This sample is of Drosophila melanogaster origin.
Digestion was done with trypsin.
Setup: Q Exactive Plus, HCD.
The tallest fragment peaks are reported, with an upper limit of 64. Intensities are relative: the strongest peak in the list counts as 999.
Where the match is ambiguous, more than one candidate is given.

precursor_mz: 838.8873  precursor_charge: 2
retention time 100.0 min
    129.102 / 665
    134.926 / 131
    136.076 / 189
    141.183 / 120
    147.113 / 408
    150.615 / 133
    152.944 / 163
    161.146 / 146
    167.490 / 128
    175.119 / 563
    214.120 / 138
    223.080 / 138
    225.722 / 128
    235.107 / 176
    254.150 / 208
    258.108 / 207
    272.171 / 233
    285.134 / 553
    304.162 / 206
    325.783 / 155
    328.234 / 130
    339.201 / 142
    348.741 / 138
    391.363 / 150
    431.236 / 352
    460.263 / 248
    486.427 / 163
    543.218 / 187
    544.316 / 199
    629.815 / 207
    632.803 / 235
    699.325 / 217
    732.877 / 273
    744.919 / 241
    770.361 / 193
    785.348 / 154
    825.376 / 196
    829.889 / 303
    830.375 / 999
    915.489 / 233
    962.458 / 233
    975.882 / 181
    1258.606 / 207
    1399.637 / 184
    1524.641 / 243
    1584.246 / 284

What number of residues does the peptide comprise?
Residues: 13.

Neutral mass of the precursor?
1675.760 Da, where the mass equals 2 times (m/z − 1.00728).

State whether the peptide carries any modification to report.
The answer is no.

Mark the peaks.
y1 +R 175.119, y2 +E 304.162, y3 +R 460.263, y12^2 770.361, b2 +HF 285.134, b4 +EE 543.218, b6 +LE 785.348, prec-H2O^2 829.889, prec-NH3^2 830.375

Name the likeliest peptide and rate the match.
1. HFEELEATMERER - 0.99

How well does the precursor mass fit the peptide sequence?
Expected m/z 838.8885; deviation -1.4 ppm.

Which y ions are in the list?
y1, y2, y3 and y12.

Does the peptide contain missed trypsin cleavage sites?
Yes, 1: after R11.